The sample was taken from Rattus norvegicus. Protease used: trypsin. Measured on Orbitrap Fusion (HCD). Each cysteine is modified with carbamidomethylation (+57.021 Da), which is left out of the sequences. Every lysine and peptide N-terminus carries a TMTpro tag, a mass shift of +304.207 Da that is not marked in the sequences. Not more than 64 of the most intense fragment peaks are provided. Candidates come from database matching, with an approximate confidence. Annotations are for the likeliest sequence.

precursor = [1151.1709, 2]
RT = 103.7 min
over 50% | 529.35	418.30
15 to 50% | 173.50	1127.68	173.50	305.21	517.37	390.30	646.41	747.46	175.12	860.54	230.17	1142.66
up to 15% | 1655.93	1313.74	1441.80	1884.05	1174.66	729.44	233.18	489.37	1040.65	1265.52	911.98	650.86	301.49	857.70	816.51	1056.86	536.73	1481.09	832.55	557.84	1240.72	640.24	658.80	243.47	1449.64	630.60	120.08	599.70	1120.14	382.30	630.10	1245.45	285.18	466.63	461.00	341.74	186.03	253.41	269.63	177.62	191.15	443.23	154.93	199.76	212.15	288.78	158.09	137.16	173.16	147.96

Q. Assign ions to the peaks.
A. {"y1": 175.12, "y5": 529.35, "y10": 1040.65, "y11": 1127.68, "y13": 1313.74, "y14": 1441.80, "y16": 1655.93, "y18": 1884.05, "b1": 418.30, "b2": 517.37, "b3": 646.41, "b4": 747.46, "b5": 860.54, "b8": 1174.66, "y1-17": 158.09, "b4-18": 729.44, "a1": 390.30, "a2": 489.37, "a5": 832.55, "parent-17^2": 1142.66, "tag ion": 305.21}

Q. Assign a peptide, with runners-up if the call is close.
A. LVETLQADSGLLLDALVAR (0.99)

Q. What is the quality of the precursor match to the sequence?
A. Taking 1151.1711 as the calculated m/z, the error equals -0.2 ppm.